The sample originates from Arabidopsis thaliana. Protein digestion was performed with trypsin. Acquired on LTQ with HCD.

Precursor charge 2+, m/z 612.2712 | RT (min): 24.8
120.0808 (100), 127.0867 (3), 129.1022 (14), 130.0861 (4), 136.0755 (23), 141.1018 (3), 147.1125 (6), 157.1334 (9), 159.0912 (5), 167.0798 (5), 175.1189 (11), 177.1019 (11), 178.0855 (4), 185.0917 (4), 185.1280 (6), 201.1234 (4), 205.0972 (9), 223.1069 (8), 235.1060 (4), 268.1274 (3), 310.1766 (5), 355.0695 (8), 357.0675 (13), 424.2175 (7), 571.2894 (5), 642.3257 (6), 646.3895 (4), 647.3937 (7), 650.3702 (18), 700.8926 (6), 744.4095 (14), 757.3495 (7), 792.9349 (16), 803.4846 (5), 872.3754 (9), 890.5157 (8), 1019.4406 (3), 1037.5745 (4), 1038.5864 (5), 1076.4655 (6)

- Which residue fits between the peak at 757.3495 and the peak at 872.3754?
  For a gap of 115.0259, the match is aspartate (D), with residue mass 115.0269.

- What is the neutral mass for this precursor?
  (m/z − 1.00728) × 2 = 1222.528 Da.

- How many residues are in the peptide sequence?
  Peptide length = 10 residues.

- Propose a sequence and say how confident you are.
  FGFDDAFNYK - confident

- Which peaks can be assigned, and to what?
  120.0808 immonium F | 129.1022 y1-H2O | 130.0861 y1-NH3 | 136.0755 immonium Y | 147.1125 y1 | 177.1019 a2 | 205.0972 b2 | 310.1766 y2 | 424.2175 y3 | 571.2894 y4 | 642.3257 y5 | 757.3495 y6 | 872.3754 y7 | 1019.4406 y8 | 1076.4655 y9

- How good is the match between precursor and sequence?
  Error in ppm: -1.3 (calculated m/z 612.2720).